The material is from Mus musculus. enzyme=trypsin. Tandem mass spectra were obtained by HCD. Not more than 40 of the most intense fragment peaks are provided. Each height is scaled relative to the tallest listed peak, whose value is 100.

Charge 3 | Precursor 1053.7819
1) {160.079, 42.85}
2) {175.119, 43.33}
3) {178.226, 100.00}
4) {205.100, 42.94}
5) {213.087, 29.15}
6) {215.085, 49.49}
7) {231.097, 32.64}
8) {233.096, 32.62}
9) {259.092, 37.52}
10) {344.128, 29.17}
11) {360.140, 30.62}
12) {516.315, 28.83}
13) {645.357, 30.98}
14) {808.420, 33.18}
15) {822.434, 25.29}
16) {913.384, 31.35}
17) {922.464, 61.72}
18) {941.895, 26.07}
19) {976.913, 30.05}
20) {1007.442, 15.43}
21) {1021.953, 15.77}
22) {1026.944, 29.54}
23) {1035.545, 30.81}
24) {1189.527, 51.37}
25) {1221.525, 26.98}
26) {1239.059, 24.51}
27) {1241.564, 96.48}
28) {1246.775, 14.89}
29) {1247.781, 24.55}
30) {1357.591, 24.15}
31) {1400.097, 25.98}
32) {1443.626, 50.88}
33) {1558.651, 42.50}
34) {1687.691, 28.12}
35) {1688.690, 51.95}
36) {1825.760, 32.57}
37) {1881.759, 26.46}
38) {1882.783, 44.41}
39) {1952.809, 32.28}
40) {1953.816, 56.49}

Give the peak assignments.
y1 (175.119) | y4 (516.315) | y5 (645.357) | y6 (808.420) | y7 (922.464) | y8 (1035.545) | y10 (1241.564) | y12 (1443.626) | y13 (1558.651) | y14 (1687.691) | y16 (1881.759) | y17 (1952.809) | y17++ (976.913) | b2 (233.096) | b2-H2O (215.085) | b3-H2O (344.128) | a2 (205.100) | internal TE-H2O (213.087) | internal TE (231.097) | internal EE (259.092) | internal TEE (360.140) | y14 isotope (1688.690) | y17 isotope (1953.816)

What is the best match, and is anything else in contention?
MTEEEVEM[Oxidation]LVAGHEDSN[Deamidated]GC[Methylthio]INYEELVR
Chance of being right: 0.98